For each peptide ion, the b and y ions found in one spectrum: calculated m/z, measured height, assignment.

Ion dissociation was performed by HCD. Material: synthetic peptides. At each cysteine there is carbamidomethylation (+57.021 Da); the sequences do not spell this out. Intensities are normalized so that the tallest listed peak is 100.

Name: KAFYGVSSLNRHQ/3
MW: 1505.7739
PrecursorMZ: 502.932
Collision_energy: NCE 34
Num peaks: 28
147.076 100 y1
200.139 16 b2
284.135 16 y2
334.185 14 y5 2+
347.208 10 b3
377.200 2 b7 2+
377.701 14 y6 2+
421.217 38 y7 2+
440.236 17 y3
470.752 10 y8 2+
499.262 38 y9 2+
510.271 16 b4
554.279 78 y4
567.293 43 b5
580.794 48 y10 2+
612.330 10 b11 2+
654.328 38 y11 2+
666.361 19 b6
667.363 53 y5
680.860 16 b12 2+
689.847 41 y12 2+
753.393 3 b7
754.395 50 y6
840.425 7 b8
841.427 98 y7
940.496 7 y8
997.517 34 y9
1160.581 9 y10

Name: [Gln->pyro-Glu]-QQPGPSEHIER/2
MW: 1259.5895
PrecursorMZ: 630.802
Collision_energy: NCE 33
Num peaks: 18
175.119 8 y1
240.098 11 b2
304.162 8 y2
337.151 3 b3
385.693 1 y6 2+
394.172 3 b4
417.246 7 y3
434.220 39 y7 2+
462.730 23 y8 2+
511.257 100 y9 2+
554.305 15 y4
683.347 7 y5
770.379 9 y6
844.358 3 b8
867.432 22 y7
924.453 24 y8
1021.506 21 y9
1086.485 1 b10

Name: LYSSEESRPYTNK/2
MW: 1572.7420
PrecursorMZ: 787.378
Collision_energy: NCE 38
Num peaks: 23
147.113 15 y1
261.156 16 y2
277.155 39 b2
362.203 11 y3
364.187 9 b3
497.751 2 y8 2+
525.267 3 y4
562.273 1 y9 2+
605.789 6 y10 2+
622.320 24 y5
649.305 14 y11 2+
730.836 8 y12 2+
778.421 7 y6
865.453 35 y7
952.437 10 b8
994.495 27 y8
1123.538 22 y9
1210.570 36 y10
1212.553 3 b10
1297.602 100 y11
1313.601 3 b11
1427.644 4 b12
1460.665 14 y12

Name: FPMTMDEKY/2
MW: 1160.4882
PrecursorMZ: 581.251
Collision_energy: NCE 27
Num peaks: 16
182.081 13 y1
245.128 19 b2
310.176 11 y2
376.169 5 b3
439.219 15 y3
459.191 4 y7 2+
490.714 2 b8 2+
507.717 100 y8 2+
554.246 6 y4
685.286 11 y5
723.284 18 b6
786.334 32 y6
852.327 12 b7
917.374 43 y7
980.422 7 b8
1014.427 23 y8

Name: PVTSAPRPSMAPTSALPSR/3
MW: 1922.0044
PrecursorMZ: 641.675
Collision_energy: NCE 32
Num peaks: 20
175.119 3 y1
197.128 16 b2
272.166 2 y5 2+
298.176 5 b3
359.204 4 y3
385.208 1 b4
414.732 4 y8 2+
472.288 1 y4
543.325 2 y5
548.284 2 b11 2+
630.357 6 y6
731.405 4 y7
734.390 16 y14 2+
769.909 6 y15 2+
813.425 20 y16 2+
828.457 8 y8
863.949 100 y17 2+
913.483 23 y18 2+
1095.562 4 b11
1214.620 3 y12

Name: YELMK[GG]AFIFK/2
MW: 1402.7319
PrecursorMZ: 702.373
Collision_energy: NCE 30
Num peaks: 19
147.113 21 y1
293.113 100 b2
294.181 40 y2
406.197 36 b3
407.265 15 y3
499.778 11 y7 2+
554.334 18 y4
556.320 38 y8 2+
620.842 4 y9 2+
625.371 32 y5
779.376 4 b5
850.413 3 b6
867.509 48 y6
997.481 5 b7
998.549 63 y7
1110.565 9 b8
1111.633 67 y8
1240.676 9 y9
1257.634 5 b9

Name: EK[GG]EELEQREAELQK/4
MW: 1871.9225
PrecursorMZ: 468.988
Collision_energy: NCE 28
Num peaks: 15
147.113 12 y1
275.171 6 y2
372.188 6 b2
388.255 8 y3
415.226 5 y10 3+
437.243 7 y7 2+
501.272 60 y8 2+
517.298 4 y4
565.794 100 y9 2+
622.336 52 y10 2+
630.273 8 b4
686.857 14 y11 2+
743.344 11 b11 2+
751.378 16 y12 2+
799.886 3 b12 2+

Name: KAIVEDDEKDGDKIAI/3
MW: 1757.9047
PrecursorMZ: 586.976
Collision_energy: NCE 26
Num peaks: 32
132.102 25 y1
200.139 16 b2
203.139 60 y2
313.223 20 b3
316.223 5 y3
412.292 17 b4
430.248 21 y8 2+
444.318 5 y4
494.769 100 y9 2+
514.767 3 b9 2+
541.334 12 b5
552.283 24 y10 2+
559.345 3 y5
572.280 21 b10 2+
600.791 3 b11 2+
609.796 12 y11 2+
616.366 13 y6
656.361 15 b6
658.304 19 b12 2+
674.317 19 y12 2+
722.352 53 b13 2+
723.852 49 y13 2+
731.393 37 y7
771.388 71 b7
778.894 67 b14 2+
780.394 67 y14 2+
814.412 23 b15 2+
815.912 79 y15 2+
859.488 5 y8
900.431 20 b8
988.531 1 y9
1315.601 3 b12

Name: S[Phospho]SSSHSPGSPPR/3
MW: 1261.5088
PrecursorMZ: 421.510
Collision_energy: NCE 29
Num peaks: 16
175.119 12 y1
185.116 31 y3 2+
228.632 7 y4 2+
255.038 2 b2
272.172 27 y2
305.669 86 y6 2+
349.185 9 y7 2+
369.224 100 y3
417.714 6 y8 2+
456.257 31 y4
461.230 4 y9 2+
504.746 10 y10 2+
513.278 64 y5
548.263 1 y11 2+
610.331 93 y6
697.363 20 y7

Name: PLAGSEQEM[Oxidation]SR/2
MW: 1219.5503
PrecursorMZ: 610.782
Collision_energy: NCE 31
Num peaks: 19
175.119 2 y1
211.144 61 b2
262.151 2 y2
282.181 24 b3
339.203 5 b4
409.186 4 y3
426.235 2 b5
505.714 5 y9 2+
538.229 8 y4
555.277 2 b6
562.256 6 y10 2+
666.288 11 y5
683.336 2 b7
795.330 9 y6
812.378 1 b8
882.362 12 y7
939.384 46 y8
1010.421 100 y9
1123.505 17 y10

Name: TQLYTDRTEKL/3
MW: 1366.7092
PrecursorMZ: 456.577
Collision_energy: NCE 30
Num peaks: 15
132.102 19 y1
230.114 100 b2
260.197 20 y2
323.698 8 y5 2+
343.198 12 b3
381.211 4 y6 2+
431.735 43 y7 2+
490.287 5 y4
513.267 96 y8 2+
569.809 95 y9 2+
633.838 9 y10 2+
646.388 14 y5
761.415 17 y6
862.463 67 y7
1025.526 27 y8